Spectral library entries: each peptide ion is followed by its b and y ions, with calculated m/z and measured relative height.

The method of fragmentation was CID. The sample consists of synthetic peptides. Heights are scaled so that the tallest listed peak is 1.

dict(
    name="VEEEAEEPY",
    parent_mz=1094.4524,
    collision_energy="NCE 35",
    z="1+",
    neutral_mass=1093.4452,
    ms2=[(358.161,0.030,"b3"),(487.203,0.050,"b4"),(558.241,0.090,"b5"),(608.256,0.010,"y5"),(687.283,0.200,"b6"),(737.299,0.020,"y6"),(816.326,1.000,"b7"),(866.341,0.020,"y7"),(913.379,0.040,"b8")]
)

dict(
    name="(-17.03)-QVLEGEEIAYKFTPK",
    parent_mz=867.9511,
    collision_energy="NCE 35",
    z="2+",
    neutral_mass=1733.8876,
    ms2=[(244.166,0.050,"y2"),(324.192,0.170,"b3"),(345.213,0.150,"y3"),(427.742,0.020,"y7²⁺"),(453.234,0.210,"b4"),(484.284,0.030,"y8²⁺"),(492.282,0.170,"y4"),(510.256,0.100,"b5"),(548.805,0.050,"y9²⁺"),(613.327,0.040,"y10²⁺"),(620.377,0.460,"y5"),(622.314,0.020,"b11²⁺"),(639.298,0.290,"b6"),(641.838,0.690,"y11²⁺"),(706.359,0.350,"y12²⁺"),(746.372,0.030,"b13²⁺"),(762.901,0.250,"y13²⁺"),(768.341,0.430,"b7"),(783.440,0.660,"y6"),(794.898,0.010,"b14²⁺"),(812.435,0.010,"y14²⁺"),(854.477,1.000,"y7"),(881.425,0.300,"b8"),(952.462,0.350,"b9"),(967.561,0.650,"y8"),(1096.604,0.690,"y9"),(1115.526,0.100,"b10"),(1225.646,0.150,"y10"),(1243.620,0.010,"b11"),(1282.668,0.570,"y11"),(1390.689,0.200,"b12"),(1411.710,0.080,"y12"),(1491.737,0.370,"b13")]
)

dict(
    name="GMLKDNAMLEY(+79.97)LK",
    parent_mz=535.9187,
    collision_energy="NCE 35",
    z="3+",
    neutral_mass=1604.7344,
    ms2=[(189.069,0.030,"b2"),(215.628,0.020,"b4²⁺"),(260.197,0.030,"y2"),(302.153,0.020,"b3"),(316.638,0.020,"y4²⁺"),(365.681,0.060,"b7²⁺"),(373.180,0.780,"y5²⁺"),(430.248,0.080,"b4"),(431.202,0.370,"b8²⁺"),(438.700,0.350,"y6²⁺"),(474.219,0.070,"y7²⁺"),(487.744,0.570,"b9²⁺"),(503.227,0.370,"y3"),(545.275,0.030,"b5"),(552.265,0.090,"b10²⁺"),(588.754,0.010,"y9²⁺"),(632.269,0.930,"y4"),(652.801,0.110,"y10²⁺"),(659.318,0.030,"b6"),(673.780,0.070,"b11²⁺"),(709.344,0.550,"y11²⁺"),(730.355,0.660,"b7"),(745.353,1.000,"y5"),(861.396,0.410,"b8"),(876.394,0.090,"y6"),(947.431,0.020,"y7"),(974.480,0.020,"b9")]
)

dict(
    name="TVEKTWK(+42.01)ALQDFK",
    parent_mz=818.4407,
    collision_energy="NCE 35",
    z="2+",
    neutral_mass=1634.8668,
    ms2=[(294.181,0.490,"y2"),(330.166,0.080,"b3"),(373.198,0.010,"b6²⁺"),(409.208,0.210,"y3"),(458.261,0.120,"b4"),(493.769,0.010,"b8²⁺"),(537.267,0.250,"y4"),(539.290,0.030,"y8²⁺"),(559.309,0.240,"b5"),(589.814,0.010,"y9²⁺"),(650.351,0.310,"y5"),(653.861,0.300,"y10²⁺"),(671.854,0.060,"b11²⁺"),(718.383,0.790,"y11²⁺"),(721.388,0.720,"y6"),(745.388,0.170,"b6"),(767.917,0.050,"y12²⁺"),(891.493,0.500,"y7"),(915.493,0.370,"b7"),(986.531,0.200,"b8"),(1077.573,0.770,"y8"),(1099.615,0.310,"b9"),(1178.620,1.000,"y9"),(1227.673,0.170,"b10"),(1306.715,0.110,"y10"),(1342.700,0.870,"b11"),(1435.758,0.120,"y11"),(1489.769,0.120,"b12")]
)

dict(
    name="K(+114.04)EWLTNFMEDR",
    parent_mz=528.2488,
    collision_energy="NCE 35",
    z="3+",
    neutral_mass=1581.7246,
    ms2=[(175.119,0.030,"y1"),(186.598,0.020,"b2²⁺"),(275.618,0.110,"y4²⁺"),(290.146,0.110,"y2"),(336.179,0.020,"b4²⁺"),(349.152,0.270,"y5²⁺"),(372.188,0.180,"b2"),(386.703,0.180,"b5²⁺"),(406.174,0.330,"y6²⁺"),(419.188,0.860,"y3"),(443.725,0.190,"b6²⁺"),(456.698,0.150,"y7²⁺"),(513.240,0.100,"y8²⁺"),(517.259,1.000,"b7²⁺"),(550.229,0.950,"y4"),(558.267,0.070,"b3"),(582.779,0.210,"b8²⁺"),(606.279,0.100,"y9²⁺"),(647.300,0.060,"b9²⁺"),(670.801,0.030,"y10²⁺"),(671.351,0.210,"b4"),(697.297,0.340,"y5"),(704.814,0.030,"b10²⁺"),(772.399,0.200,"b5"),(811.340,0.170,"y6"),(886.442,0.120,"b6"),(912.388,0.010,"y7"),(1033.510,0.050,"b7")]
)

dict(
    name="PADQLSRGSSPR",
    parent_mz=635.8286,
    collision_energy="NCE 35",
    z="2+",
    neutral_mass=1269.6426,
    ms2=[(272.172,0.030,"y2"),(284.124,0.030,"b3"),(359.204,0.010,"y3"),(412.183,0.030,"b4"),(430.241,0.020,"y8²⁺"),(446.236,0.020,"y4"),(494.270,1.000,"y9²⁺"),(503.257,0.110,"y5"),(525.267,0.020,"b5"),(551.784,0.080,"y10²⁺"),(587.302,0.030,"y11²⁺"),(612.299,0.060,"b6"),(768.400,0.040,"b7"),(825.421,0.010,"b8"),(912.453,0.020,"b9"),(999.485,0.070,"b10"),(1096.538,0.020,"b11")]
)